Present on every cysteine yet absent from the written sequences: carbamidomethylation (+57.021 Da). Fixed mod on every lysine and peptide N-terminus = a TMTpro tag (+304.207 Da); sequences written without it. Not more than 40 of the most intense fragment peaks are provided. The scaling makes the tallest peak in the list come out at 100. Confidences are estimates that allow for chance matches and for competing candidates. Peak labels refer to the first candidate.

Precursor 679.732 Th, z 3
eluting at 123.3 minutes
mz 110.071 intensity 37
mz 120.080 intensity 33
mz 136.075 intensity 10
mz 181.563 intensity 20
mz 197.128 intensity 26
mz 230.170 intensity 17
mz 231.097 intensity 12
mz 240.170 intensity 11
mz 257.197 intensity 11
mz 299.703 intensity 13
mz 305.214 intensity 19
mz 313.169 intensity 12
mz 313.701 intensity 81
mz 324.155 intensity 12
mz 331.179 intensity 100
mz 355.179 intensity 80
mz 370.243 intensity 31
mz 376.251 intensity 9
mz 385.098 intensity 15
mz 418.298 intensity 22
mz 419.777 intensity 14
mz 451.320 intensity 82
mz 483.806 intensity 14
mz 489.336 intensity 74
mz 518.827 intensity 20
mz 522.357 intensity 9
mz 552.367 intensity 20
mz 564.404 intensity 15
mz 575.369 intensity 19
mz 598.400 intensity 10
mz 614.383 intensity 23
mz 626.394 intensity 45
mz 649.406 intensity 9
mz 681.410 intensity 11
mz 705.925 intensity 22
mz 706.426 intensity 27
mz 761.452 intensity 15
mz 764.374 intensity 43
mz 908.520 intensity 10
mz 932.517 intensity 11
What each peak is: 451.320: y1 +K, 614.383: y2 +Y, 761.452: y3 +F, 908.520: y4 +F, 418.298: b1 +I, 489.336: b2 +A, 626.394: b3 +H, 313.701: b3++, 370.243: b4++ +L, 419.777: b5++ +V, 483.806: b6++ +Q, 598.400: a3, 110.071: Imm-H, 120.080: Imm-F, 136.075: Imm-Y, 305.214: intact tag
Assignment: IAHLVQYFFYK
Match probability: 0.99
Modified residues: only the fixed ones
Chemical formula: C89[13C]14H151N17[15N]4O21
Monoisotopic mass: 2036.1744 Da
Intensity explained: 49%
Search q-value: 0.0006
Protein: Phospholipid-transporting ATPase IG (ATP11C, Q8NB49)
Position in protein: 873-883
Order taken from the database: none

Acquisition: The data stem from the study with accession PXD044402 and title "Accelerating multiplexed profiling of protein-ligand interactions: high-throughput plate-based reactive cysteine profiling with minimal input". This sample is of Homo sapiens origin. HEK293T lysate (10–20 µg) treated with compounds (50 µM, 1 h), DBIA probe labelling, SP3 one-pot digestion (Lys-C/trypsin), TMT 18-plex labelling, streptavidin enrichment of probe-labelled cysteine peptides, fractionation, Orbitrap Eclipse LC-MS/MS. The sample: strain: HEK293T; material: cell lysate; extract: DBIA-labelled cysteine peptides, streptavidin enrichment. Digested with trypsin. Instrument = Orbitrap Eclipse; fragmentation = HCD.